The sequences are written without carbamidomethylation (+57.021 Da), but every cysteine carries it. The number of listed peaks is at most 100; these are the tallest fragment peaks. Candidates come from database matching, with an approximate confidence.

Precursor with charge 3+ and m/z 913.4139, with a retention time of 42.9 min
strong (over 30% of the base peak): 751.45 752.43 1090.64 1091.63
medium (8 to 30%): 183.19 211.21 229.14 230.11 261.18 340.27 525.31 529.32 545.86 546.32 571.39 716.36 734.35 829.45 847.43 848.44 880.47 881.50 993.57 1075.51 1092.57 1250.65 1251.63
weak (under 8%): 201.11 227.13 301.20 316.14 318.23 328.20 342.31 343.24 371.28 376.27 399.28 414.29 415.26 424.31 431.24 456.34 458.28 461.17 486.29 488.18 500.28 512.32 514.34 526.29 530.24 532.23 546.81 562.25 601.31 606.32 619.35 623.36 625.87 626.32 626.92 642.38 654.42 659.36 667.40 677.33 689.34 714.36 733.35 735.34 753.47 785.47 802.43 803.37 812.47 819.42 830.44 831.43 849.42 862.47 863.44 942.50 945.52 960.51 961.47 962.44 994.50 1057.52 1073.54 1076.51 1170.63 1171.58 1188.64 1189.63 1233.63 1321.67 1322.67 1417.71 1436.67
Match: LDSDMDGILDINDACPLEPETYNK
Certainty: 0.99
Next best: none
Molecular formula: C115H180N28O45S2
Calculated mass: 2737.2099 Da
Precursor error: +3.6 ppm
Matched intensity: 65%
Bond coverage: 21 of 23
Source protein: Thrombospondin type 3 repeat (Nmar_1527, A9A4W9)
Protein positions: 559-582
Protein's organism: Nitrosopumilus maritimus
Precursor neutral mass: 2737.220 Da
Annotation:
  211.21 b2-18
  229.14 b2
  261.18 y2
  316.14 b3
  424.31 y3
  431.24 b4
  525.31 y4
  545.86 y9^2
  562.25 b5
  654.42 y5
  677.33 b6
  716.36 b7-18
  734.35 b7
  735.34 b7 M+1
  751.45 y6
  752.43 y6 M+1
  829.45 b8-18
  847.43 b8
  848.44 b8 M+1
  862.47 y7-18
  880.47 y7
  881.50 y7 M+1
  942.50 b9-18
  960.51 b9
  961.47 b9 M+1
  993.57 y8
  1057.52 b10-18
  1073.54 y9-17
  1075.51 b10
  1076.51 b10 M+1
  1090.64 y9
  1091.63 y9 M+1
  1170.63 b11-18
  1171.58 b11-18 M+1
  1188.64 b11
  1189.63 b11 M+1
  1233.63 y10-17
  1250.65 y10
  1251.63 y10 M+1
  1321.67 y11
  1322.67 y11 M+1
  1417.71 b13
  1436.67 y12

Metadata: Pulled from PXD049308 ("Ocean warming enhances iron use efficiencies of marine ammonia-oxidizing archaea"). The sample analysed here came from Nitrosopumilus maritimus SCM1. Mid-exponential cells; proteins extracted by modified bead-beating method, trypsin digested; LC-MS/MS on Dionex nanoLC coupled to Thermo Orbitrap Fusion. Experimental condition: strain: SCM1; material: whole cells; medium: trace metal clean medium with 1 mM ammonia. The digestion used trypsin. The measurements were made on Orbitrap Fusion. Fragments were measured at unit resolution, so match them within 0.5 m/z.